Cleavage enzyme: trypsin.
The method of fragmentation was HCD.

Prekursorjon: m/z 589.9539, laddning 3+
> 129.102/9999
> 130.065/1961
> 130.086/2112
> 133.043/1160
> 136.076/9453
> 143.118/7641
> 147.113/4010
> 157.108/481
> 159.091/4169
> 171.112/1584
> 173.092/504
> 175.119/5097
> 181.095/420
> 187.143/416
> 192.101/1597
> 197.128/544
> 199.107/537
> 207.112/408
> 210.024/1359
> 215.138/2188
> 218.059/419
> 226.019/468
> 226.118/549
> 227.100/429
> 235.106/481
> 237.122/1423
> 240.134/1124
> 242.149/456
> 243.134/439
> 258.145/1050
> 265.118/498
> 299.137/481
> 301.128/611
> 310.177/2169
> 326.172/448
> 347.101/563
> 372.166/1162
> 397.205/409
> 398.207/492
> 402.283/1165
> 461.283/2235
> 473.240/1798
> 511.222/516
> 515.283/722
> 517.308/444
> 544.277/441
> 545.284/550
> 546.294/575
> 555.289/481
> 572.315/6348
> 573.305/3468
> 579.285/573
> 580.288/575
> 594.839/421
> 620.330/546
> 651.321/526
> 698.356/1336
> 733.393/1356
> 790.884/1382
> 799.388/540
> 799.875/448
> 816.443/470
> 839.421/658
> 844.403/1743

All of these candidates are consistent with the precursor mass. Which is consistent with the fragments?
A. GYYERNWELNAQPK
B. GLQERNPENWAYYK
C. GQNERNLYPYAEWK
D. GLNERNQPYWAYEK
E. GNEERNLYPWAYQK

B, peptide GLQERNPENWAYYK.

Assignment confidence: 0.99
Peak identities: 147.11 -> y1 +K | 310.18 -> y2 +Y | 473.24 -> y3 +Y | 237.12 -> y3^2+ | 544.28 -> y4 +A | 844.40 -> y6 +NW | 799.39 -> y12^2+ | 171.11 -> b2 +GL | 698.36 -> b6 | 398.21 -> b7^2+ +P | 129.10 -> y1-H2O | 130.09 -> y1-NH3 | 143.12 -> a2 | 372.17 -> internal-NWA | 136.08 -> Imm-Y | 159.09 -> Imm-W